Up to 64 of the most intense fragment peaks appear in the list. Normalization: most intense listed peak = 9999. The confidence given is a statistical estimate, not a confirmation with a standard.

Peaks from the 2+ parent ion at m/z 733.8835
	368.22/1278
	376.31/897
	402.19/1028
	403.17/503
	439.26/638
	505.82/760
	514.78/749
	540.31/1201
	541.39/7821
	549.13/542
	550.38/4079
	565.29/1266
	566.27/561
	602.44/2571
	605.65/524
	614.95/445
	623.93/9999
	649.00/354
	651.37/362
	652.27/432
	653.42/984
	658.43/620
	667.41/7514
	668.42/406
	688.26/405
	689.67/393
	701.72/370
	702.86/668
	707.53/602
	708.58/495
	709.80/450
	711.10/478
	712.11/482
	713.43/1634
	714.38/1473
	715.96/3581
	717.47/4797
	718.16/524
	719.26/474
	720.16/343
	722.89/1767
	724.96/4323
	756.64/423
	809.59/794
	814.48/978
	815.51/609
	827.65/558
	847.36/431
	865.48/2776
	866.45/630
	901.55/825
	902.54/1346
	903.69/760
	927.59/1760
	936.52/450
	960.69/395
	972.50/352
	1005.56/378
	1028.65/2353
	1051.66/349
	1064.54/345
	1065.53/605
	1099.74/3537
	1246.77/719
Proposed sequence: (tmt)-LSTAPDLTAFSD, probability 99%
PTMs: a TMT 6/10/11-plex tag on the N-terminus
Precursor mass error: +1.4 ppm
Explained intensity: 28%
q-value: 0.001
From protein: Runt-related transcription factor 1 (RUNX1, Q01196)
Peptide ends: one end was not made by the enzyme
Order not shown by the fragments: L1-T3, P5-D6, S11-D12
Identified fragments:
	368.22/1278 "y3"
	376.31/897 "unknown"
	402.19/1028 "unknown"
	403.17/503 "unknown"
	439.26/638 "y4"
	505.82/760 "unknown"
	514.78/749 "unknown"
	540.31/1201 "y5"
	541.39/7821 "unknown"
	549.13/542 "unknown"
	550.38/4079 "unknown"
	565.29/1266 "unknown"
	566.27/561 "unknown"
	602.44/2571 "b4"
	605.65/524 "unknown"
	614.95/445 "unknown"
	623.93/9999 "unknown"
	649.00/354 "unknown"
	651.37/362 "unknown"
	652.27/432 "unknown"
	653.42/984 "y6"
	658.43/620 "unknown"
	667.41/7514 "unknown"
	668.42/406 "unknown"
	688.26/405 "unknown"
	689.67/393 "unknown"
	701.72/370 "unknown"
	702.86/668 "unknown"
	707.53/602 "unknown"
	708.58/495 "unknown"
	709.80/450 "unknown"
	711.10/478 "unknown"
	712.11/482 "unknown"
	713.43/1634 "unknown"
	714.38/1473 "unknown"
	715.96/3581 "unknown"
	717.47/4797 "unknown"
	718.16/524 "unknown"
	719.26/474 "unknown"
	720.16/343 "unknown"
	722.89/1767 "unknown"
	724.96/4323 "prec-H2O++"
	756.64/423 "unknown"
	809.59/794 "unknown"
	814.48/978 "b6"
	815.51/609 "b6 iso1"
	827.65/558 "unknown"
	847.36/431 "y8-H2O"
	865.48/2776 "y8"
	866.45/630 "y8 iso1"
	901.55/825 "unknown"
	902.54/1346 "unknown"
	903.69/760 "unknown"
	927.59/1760 "b7"
	936.52/450 "y9"
	960.69/395 "unknown"
	972.50/352 "unknown"
	1005.56/378 "unknown"
	1028.65/2353 "b8"
	1051.66/349 "unknown"
	1064.54/345 "unknown"
	1065.53/605 "unknown"
	1099.74/3537 "b9"
	1246.77/719 "b10"

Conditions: Origin (species): Homo sapiens. Recorded for this sample: run type: fraction series; strain: Jurkat; material: cells; health: T-cell acute lymphoblastic leukemia cell line; time: 4 hours; tmt channels: vehicle (DMSO) x3, ALV1 1 µM, ALV2 1 µM; fraction: 13. The protease here was trypsin. The instrument in this experiment was Orbitrap Fusion Lumos; ions were fragmented by CID. Fragments were measured at unit resolution, so match them within 0.5 m/z.